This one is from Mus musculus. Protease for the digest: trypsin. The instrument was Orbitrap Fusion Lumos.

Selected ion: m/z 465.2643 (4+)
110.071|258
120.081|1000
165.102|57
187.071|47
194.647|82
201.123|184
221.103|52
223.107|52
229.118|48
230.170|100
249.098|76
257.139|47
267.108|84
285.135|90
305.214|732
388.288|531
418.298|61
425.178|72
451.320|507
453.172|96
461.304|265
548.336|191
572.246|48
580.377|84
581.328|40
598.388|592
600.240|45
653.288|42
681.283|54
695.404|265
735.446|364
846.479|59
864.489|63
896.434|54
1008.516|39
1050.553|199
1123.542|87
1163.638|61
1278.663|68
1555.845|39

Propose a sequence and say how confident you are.
FK[TMTpro]DLGEEHFK[TMTpro] (99%)

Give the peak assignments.
120.081 -> F immonium | 305.214 -> intact tag | 598.388 -> y_2 | 451.320 -> y_1 | 735.446 -> y_3 | 695.404 -> b_3 | 110.071 -> H immonium | 1050.553 -> y_6 | 548.336 -> int. K[TMTpro]D | 201.123 -> int. DL-28 | 453.172 -> int. GEEH | 285.135 -> int. HF | 267.108 -> int. EH | 580.377 -> b_2 | 249.098 -> int. EH-18 | 1278.663 -> y_8 | 864.489 -> y_4 | 1163.638 -> y_7 | 846.479 -> y_4-18 | 229.118 -> int. DL | 187.071 -> int. GE | 257.139 -> int. HF-28

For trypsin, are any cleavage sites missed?
No cut occurred after K2, so the count is 1.

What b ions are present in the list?
b2 and b3.